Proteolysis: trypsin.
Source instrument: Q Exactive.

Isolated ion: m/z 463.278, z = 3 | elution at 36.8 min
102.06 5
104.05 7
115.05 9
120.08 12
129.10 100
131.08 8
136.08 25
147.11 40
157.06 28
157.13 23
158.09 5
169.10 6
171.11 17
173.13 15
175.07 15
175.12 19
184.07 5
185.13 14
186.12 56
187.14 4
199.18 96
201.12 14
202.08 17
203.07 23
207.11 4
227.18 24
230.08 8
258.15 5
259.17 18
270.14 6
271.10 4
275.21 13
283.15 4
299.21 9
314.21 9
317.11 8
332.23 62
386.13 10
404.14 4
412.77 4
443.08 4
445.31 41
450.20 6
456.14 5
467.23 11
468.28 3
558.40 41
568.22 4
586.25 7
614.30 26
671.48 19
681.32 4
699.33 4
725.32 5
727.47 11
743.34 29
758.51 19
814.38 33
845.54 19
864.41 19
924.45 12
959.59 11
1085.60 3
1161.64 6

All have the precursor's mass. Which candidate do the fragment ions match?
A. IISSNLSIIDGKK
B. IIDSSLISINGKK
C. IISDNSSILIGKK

IISDNSSILIGKK, option C. The matched b and y ions number 6 for A, 6 for B and 12 for C.

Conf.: high
Labelled peaks:
129.10 → y1-H2O
199.18 → a2
332.23 → y3
445.31 → y4
558.40 → y5
147.11 → y1
227.18 → b2
671.48 → y6
758.51 → y7
845.54 → y8
275.21 → y2
959.59 → y9
314.21 → b3
299.21 → int. IGK
317.11 → int. SDN
1161.64 → y11
404.14 → int. SDNS
699.33 → b7-H2O
Further peaks fit a co-eluting peptide: LAEFYER, 2+, precursor 464.23. Ions: y1 175.12, b2 185.13, y3 467.23, y4 614.30, y5 743.34, y6 814.38